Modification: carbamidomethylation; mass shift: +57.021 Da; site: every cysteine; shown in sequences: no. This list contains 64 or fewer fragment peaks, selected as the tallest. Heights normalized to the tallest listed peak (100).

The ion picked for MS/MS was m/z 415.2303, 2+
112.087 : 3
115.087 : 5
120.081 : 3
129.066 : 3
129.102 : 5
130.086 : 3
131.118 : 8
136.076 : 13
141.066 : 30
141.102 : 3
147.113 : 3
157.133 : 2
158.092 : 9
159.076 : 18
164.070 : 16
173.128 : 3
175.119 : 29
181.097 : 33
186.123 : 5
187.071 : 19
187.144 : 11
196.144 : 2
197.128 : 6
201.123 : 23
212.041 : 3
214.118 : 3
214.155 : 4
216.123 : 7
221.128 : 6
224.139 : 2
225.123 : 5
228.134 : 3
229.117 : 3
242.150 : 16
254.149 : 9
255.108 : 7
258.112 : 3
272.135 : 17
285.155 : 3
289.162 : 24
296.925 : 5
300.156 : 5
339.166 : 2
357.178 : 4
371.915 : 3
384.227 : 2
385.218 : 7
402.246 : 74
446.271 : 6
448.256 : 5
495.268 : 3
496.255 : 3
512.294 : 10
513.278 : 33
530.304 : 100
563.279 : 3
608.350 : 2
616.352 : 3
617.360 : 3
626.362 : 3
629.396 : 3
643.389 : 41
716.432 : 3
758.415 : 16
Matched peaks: R-NH3 immonium 112.087, y1-NH3 158.092, a2 159.076, y1 175.119, b2 187.071, int DI-CO 201.123, int IQ-CO 214.155, int IN 228.134, int DI 229.117, int IQ 242.150, y2-NH3 272.135, y2 289.162, b3 300.156, int DIQ 357.178, y3-NH3 385.218, y3 402.246, y4-H2O 512.294, y4-NH3 513.278, y4 530.304, y5-NH3 626.362, y5 643.389, y6 758.415
Assignment: ADIQINR, 0.99
Mass error: +0.8 ppm
Matched intensity: 65%
Bond coverage: 6 of 6
Taxon: Synechococcus elongatus
Measured neutral mass: 828.446 Da

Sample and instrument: The biological material was derived from Synechococcus elongatus PCC 7942 = FACHB-805. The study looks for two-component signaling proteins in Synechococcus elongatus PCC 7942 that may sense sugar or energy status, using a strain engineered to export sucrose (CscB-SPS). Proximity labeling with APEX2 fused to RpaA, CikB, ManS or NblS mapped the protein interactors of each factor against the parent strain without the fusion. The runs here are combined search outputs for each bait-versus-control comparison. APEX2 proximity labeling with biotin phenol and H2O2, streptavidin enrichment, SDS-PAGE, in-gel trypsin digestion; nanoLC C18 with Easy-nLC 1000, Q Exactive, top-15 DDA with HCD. Conditions of this sample: strain: PCC 7942; material: cells; genotype: sucrose export strain (CscB-SPS); extract: streptavidin-enriched biotinylated proteins; comparison: ManS-APEX2 bait versus parent strain without fusion. The peptides come from proteins digested with trypsin. Recorded on Q Exactive. Fragments with a clear isotope pattern were recalculated as singly charged ions.